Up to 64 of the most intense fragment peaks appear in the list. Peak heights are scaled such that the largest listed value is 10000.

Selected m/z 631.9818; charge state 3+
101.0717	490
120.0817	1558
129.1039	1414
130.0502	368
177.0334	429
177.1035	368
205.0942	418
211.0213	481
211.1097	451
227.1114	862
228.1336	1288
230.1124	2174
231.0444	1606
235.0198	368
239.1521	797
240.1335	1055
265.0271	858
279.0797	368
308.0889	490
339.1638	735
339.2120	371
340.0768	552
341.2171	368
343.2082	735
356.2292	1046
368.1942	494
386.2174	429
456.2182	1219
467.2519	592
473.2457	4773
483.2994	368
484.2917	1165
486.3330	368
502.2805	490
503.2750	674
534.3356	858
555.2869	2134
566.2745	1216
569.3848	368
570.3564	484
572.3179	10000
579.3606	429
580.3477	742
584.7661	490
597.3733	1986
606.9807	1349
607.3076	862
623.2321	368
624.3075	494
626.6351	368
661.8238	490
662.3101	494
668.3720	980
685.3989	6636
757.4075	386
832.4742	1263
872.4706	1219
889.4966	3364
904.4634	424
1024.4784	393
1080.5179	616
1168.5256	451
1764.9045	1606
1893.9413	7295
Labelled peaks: [(101.0717, "immonium Q"), (120.0817, "immonium F"), (228.1336, "int(QV)"), (230.1124, "y2"), (239.1521, "b2-H2O"), (240.1335, "b2-NH3"), (343.2082, "y6 2+"), (356.2292, "b3"), (386.2174, "y3"), (456.2182, "y4-NH3"), (473.2457, "y4"), (484.2917, "b4"), (555.2869, "y5-NH3"), (572.3179, "y5"), (579.3606, "b5-H2O"), (580.3477, "b5-NH3"), (597.3733, "b5"), (661.8238, "b9 2+"), (668.3720, "y6-NH3"), (685.3989, "y6"), (832.4742, "y7"), (872.4706, "y8-NH3"), (889.4966, "y8"), (1893.9413, "p")]
What it could be: {"KQVQIC[Glutathione]GFLVSRPN": 0.90}
Molecular formula: C80H132N24O25S2
Monoisotopic mass: 1892.9237 Da
Cleavages seen: 10 of 13
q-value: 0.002
Neutral mass: 1892.924 Da
Stretches of unproven order: K1-V3, P13-N14

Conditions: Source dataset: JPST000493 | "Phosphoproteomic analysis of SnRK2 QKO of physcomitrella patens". Sample conditions: organism: Physcomitrella patens. Protein cleavage by trypsin. Spectrometer: TripleTOF 5600.